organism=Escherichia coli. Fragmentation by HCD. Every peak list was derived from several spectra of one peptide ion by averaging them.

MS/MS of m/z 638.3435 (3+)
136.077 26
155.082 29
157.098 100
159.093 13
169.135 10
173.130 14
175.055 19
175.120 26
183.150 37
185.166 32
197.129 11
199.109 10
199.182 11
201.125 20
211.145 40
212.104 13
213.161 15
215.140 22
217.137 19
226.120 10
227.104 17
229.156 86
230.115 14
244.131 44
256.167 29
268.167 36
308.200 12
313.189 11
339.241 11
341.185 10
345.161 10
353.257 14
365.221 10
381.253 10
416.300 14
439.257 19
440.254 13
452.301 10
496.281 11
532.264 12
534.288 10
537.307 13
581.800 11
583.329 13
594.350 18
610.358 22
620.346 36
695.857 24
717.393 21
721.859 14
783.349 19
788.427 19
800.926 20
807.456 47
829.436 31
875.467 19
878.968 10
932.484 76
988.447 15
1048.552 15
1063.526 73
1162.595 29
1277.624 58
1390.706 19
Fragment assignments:
175.120  y1 +R
416.300  y3 +LK
717.393  y6 +GED
788.427  y7 +A
875.467  y8 +S
932.484  y9 +G
1063.526  y10 +M
532.264  y10^2
1162.595  y11 +V
581.800  y11^2
1277.624  y12 +D
1390.706  y13 +I
695.857  y13^2
800.926  y15^2 +PL
534.288  y15^3
829.436  y16^2 +G
878.968  y17^2 +V
157.098  b1 +(carb)-L
256.167  b2 +V
313.189  b3 +G
155.082  GP internal
183.150  PL-CO internal
211.145  PL internal
268.167  GPL internal
381.253  GPLI internal
439.257  PLID internal
Sequences that fit:
* (carb)-LVGPLIDVMGSAGEDLKR - confident
PTMs: carbamylation on the N-terminus; Molecular formula: C82H141N23O27S; Bond coverage: 13 of 17; From protein: Alanine--tRNA ligase (alaS, P00957)